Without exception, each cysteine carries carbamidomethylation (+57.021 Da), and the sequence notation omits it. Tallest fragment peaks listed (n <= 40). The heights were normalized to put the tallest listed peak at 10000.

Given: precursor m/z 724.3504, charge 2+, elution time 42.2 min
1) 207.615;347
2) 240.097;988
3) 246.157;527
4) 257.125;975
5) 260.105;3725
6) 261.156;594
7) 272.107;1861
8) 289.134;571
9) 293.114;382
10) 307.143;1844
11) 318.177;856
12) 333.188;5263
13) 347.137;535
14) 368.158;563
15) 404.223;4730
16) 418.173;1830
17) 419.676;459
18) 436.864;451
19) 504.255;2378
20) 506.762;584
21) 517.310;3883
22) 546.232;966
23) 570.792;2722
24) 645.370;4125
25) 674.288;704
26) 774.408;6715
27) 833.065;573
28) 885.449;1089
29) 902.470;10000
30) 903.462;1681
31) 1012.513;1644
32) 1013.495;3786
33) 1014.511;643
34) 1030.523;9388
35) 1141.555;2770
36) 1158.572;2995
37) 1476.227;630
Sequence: ASMQQQQ(deam)QLASAR
Chance of being right: 0.98
Lower-ranked matches: none
PTMs: deamidation on Q7; Formula: C57H98N20O22S; Calculated monoisotopic mass: 1446.6885 Da; Backbone bonds with an ion: 9 of 12; Protein's organism: Homo sapiens; Measured neutral mass: 1446.686 Da
Explained peaks: 246.16 [y2]; 257.13 [QQ internal]; 260.11 [MQ internal]; 272.11 [b3-18]; 333.19 [y3]; 347.14 [SMQ internal]; 404.22 [y4]; 418.17 [b4]; 506.76 [y9-18^2]; 517.31 [y5]; 546.23 [b5]; 570.79 [y10-18^2]; 645.37 [y6]; 674.29 [b6]; 774.41 [y7]; 885.45 [y8-17]; 902.47 [y8]; 1012.51 [y9-18]; 1013.50 [y9-17]; 1030.52 [y9]; 1141.56 [y10-17]; 1158.57 [y10]

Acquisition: The biological material was derived from Homo sapiens. Experimental condition: run type: fraction series; material: cell lysate tryptic digest; method: 2D SCX-RP UHPLC-MS/MS, long gradients; fraction: SCX 20 mM salt step. The protease here was trypsin. The data were collected using HCD fragmentation.